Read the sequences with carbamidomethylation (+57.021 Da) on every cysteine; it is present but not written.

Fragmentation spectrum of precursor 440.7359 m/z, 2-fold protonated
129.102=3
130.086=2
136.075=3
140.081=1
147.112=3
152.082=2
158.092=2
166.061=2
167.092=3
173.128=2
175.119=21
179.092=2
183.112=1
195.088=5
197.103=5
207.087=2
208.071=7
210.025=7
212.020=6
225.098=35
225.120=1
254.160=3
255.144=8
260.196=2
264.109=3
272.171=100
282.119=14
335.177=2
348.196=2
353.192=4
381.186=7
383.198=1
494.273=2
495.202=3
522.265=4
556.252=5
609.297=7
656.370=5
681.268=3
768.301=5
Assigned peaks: 175.119 (y1 +R), 272.171 (y2 +P), 656.370 (y6), 225.098 (b2 +SH), 282.119 (b3 +G), 381.186 (b4 +V), 494.273 (b5 +L), 609.297 (b6 +D), 158.092 (y1-NH3), 254.160 (y2-H2O), 255.144 (y2-NH3), 207.087 (b2-H2O), 264.109 (b3-H2O), 197.103 (a2), 353.192 (a4), 167.092 (internal HG-CO), 195.088 (internal HG)
Candidate peptides:
1) SHGVLDPR	high
Modified residues: none; Error: +1.1 ppm; Matched intensity: 76%; Organism: Homo sapiens; Precursor neutral mass: 879.457 Da

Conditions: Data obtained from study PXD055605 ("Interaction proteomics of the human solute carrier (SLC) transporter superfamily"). The sample was obtained from Homo sapiens. Conditions of this sample: strain: HEK 293 Jump In T-REx; material: cells; genotype: overexpression of strep-HA-tagged SLC15A3; treatment: doxycycline induction; dose: 1 µg/mL doxycycline; time: 24 h induction; medium: high-glucose DMEM with 10% FBS; extract: StrepTactin affinity purification. Protease used: trypsin. Instrument and fragmentation method: Q Exactive, HCD.